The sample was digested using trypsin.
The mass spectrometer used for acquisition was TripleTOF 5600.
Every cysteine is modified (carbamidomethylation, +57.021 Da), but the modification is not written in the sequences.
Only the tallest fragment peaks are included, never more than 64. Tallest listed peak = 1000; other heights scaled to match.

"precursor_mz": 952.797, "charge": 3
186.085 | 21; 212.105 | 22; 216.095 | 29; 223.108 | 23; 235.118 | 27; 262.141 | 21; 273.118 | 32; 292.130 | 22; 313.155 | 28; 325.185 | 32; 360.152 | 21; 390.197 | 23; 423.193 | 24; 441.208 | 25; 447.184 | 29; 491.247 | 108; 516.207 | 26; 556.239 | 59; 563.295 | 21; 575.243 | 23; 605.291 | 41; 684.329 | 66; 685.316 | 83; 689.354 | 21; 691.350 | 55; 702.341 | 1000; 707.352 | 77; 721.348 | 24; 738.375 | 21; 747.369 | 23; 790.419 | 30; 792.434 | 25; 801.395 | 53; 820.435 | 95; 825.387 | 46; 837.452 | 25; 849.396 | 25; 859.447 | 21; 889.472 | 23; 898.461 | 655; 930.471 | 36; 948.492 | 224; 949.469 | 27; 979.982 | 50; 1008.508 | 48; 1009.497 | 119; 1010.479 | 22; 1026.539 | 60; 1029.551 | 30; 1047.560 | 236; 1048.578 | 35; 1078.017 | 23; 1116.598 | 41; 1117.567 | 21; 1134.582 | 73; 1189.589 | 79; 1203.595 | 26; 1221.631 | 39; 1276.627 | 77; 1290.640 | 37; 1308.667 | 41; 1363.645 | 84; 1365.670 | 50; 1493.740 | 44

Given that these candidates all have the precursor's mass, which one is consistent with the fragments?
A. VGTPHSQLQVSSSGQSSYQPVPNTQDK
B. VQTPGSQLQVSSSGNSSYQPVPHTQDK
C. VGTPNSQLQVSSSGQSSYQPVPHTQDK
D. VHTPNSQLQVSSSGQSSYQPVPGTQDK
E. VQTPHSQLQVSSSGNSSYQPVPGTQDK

(A)
The counts of b and y ions that match are 23 for A, 3 for B, 4 for C, 4 for D and 4 for E.

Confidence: very strong, 99%
Fragment assignments: 262.141 -> y2, 390.197 -> y3, 491.247 -> y4, 605.291 -> y5, 702.341 -> y6, 801.395 -> y7, 898.461 -> y8, 1026.539 -> y9, 1189.589 -> y10, 1276.627 -> y11, 1363.645 -> y12, 707.352 -> b7, 820.435 -> b8, 948.492 -> b9, 1047.560 -> b10, 1134.582 -> b11, 1221.631 -> b12, 1308.667 -> b13, 1365.670 -> b14, 1493.740 -> b15, 747.369 -> b15^2+, 979.982 -> b19^2+, 1078.017 -> b21^2+, 684.329 -> y6-H2O, 685.316 -> y6-NH3, 1008.508 -> y9-H2O, 1009.497 -> y9-NH3, 1010.479 -> y19-NH3^2+, 930.471 -> b9-H2O, 1029.551 -> b10-H2O, 1116.598 -> b11-H2O, 1117.567 -> b11-NH3, 1203.595 -> b12-H2O, 1290.640 -> b13-H2O, 738.375 -> b15-H2O^2+, 825.387 -> b17-H2O^2+, 792.434 -> a8, 212.105 -> int(PN), 235.118 -> int(PH), 273.118 -> int(SGQ), 292.130 -> int(YQ), 360.152 -> int(SSGQ), 441.208 -> int(PNTQ), 556.239 -> int(PNTQD), 563.295 -> int(PHSQL), 691.350 -> int(PHSQLQ)